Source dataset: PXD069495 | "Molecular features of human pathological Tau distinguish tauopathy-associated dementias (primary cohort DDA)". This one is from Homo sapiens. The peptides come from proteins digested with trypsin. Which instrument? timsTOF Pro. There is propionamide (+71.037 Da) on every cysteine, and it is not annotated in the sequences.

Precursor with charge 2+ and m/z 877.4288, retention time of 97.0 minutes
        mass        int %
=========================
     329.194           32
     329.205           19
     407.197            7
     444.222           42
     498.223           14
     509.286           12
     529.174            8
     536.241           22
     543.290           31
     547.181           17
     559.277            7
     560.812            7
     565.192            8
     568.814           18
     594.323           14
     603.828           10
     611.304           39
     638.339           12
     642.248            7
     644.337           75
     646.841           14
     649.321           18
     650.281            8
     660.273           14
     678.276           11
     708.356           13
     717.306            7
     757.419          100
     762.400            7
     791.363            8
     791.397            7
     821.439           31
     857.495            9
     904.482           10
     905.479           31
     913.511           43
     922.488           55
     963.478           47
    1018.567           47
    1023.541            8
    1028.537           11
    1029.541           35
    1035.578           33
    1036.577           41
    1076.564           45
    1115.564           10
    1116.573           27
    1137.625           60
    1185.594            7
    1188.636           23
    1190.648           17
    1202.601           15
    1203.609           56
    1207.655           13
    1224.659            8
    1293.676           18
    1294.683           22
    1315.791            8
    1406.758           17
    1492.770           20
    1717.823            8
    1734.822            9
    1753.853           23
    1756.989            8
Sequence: CSDSTLLSNLLEEMK 99%
Molecular formula: C72H124N18O28S2
Theoretical neutral mass: 1752.8274 Da
Precursor mass error: +8.9 ppm
Matched intensity: 16%
Source protein: AP-3 complex subunit delta-1 (AP3D1, O14617)
Location: 1133-1147
Protein's organism: Homo sapiens
Neutral mass: 1752.843 Da
Interpreted peaks: y3 407.20, y4 536.24, b5-18 547.18, b5 565.19, y5 649.32, a6 650.28, b6-18 660.27, b6 678.28, y6 762.40, b7 791.36, y8 963.48, y9 1076.56, y13 1492.77